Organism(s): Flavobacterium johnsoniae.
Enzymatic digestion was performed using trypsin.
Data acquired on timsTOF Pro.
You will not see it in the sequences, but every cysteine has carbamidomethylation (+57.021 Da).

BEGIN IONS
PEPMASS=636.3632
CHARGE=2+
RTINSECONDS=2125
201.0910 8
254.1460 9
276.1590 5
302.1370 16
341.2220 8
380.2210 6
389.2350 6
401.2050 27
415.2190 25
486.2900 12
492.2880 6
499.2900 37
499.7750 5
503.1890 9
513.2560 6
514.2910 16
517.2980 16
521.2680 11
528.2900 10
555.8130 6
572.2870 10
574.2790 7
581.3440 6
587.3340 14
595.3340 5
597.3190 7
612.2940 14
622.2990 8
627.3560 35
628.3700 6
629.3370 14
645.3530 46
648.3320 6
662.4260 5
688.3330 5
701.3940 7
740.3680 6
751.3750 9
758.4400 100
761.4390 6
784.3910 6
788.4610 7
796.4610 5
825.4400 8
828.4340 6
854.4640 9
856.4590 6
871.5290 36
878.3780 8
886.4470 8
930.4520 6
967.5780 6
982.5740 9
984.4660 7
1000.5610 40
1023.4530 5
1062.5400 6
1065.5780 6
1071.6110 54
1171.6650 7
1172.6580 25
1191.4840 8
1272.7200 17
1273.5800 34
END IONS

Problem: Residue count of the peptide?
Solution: It contains 11 residues.

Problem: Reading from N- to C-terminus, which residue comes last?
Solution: Lysine (K)

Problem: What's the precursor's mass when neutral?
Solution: Mass (neutral) 1270.712 Da, computed as (m/z − 1.00728) × 2.

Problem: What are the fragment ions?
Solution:
  276.1590 y2 +EK
  389.2350 y3 +I
  517.2980 y4 +Q
  645.3530 y5 +Q
  758.4400 y6 +I
  871.5290 y7 +I
  1000.5610 y8 +E
  1071.6110 y9 +A
  1172.6580 y10 +T
  401.2050 b4
  514.2910 b5 +I
  499.2900 y4-H2O
  982.5740 y8-H2O
  254.1460 b3-H2O
  627.3560 parent-H2O++
  302.1370 int(TAE)
  415.2190 int(TAEI)

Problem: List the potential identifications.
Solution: VTAEIIQQIEK
Chance of being right: 99%

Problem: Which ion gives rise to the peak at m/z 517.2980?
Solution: The peak at m/z 517.2980 is y4: the last 4 residues (QIEK), charge 1+.